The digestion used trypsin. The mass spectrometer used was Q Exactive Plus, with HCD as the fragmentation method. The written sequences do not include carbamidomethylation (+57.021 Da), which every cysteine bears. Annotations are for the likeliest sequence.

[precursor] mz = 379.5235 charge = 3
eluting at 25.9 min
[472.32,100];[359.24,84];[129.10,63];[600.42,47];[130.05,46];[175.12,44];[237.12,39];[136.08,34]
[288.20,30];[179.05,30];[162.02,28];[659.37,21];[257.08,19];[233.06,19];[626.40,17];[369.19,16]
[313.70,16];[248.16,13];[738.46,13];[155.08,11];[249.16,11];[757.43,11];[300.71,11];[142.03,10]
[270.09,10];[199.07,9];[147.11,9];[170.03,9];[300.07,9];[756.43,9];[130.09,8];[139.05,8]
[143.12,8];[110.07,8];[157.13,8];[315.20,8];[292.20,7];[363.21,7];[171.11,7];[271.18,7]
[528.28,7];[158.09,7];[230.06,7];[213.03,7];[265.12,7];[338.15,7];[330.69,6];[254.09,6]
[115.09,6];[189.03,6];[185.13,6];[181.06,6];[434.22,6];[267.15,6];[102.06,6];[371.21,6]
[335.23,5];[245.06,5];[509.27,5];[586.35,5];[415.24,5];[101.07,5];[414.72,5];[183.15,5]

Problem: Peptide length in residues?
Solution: Its length is 9 residues.

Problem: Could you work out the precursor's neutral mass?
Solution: That works out to 1135.549 Da: (m/z − 1.00728) × 3.

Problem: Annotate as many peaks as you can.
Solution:
* 101.07 = imm. Q
* 102.06 = a1
* 136.08 = imm. Y
* 158.09 = y1-NH3
* 175.12 = y1
* 265.12 = a2
* 271.18 = y2-NH3
* 288.20 = y2
* 359.24 = y3
* 472.32 = y4

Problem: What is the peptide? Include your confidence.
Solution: EYQEDLALR
Est. probability: 0.95

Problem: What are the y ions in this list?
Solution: y1, y2, y3 and y4.

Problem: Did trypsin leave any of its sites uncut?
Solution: Missed cleavages: none.

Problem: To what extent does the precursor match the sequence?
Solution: Compared with the calculated m/z (379.5243), the error amounts to -2.0 ppm.

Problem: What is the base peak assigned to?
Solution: The annotation at m/z 472.32 is y4, which stands for the last 4 residues (LALR), charge 1+.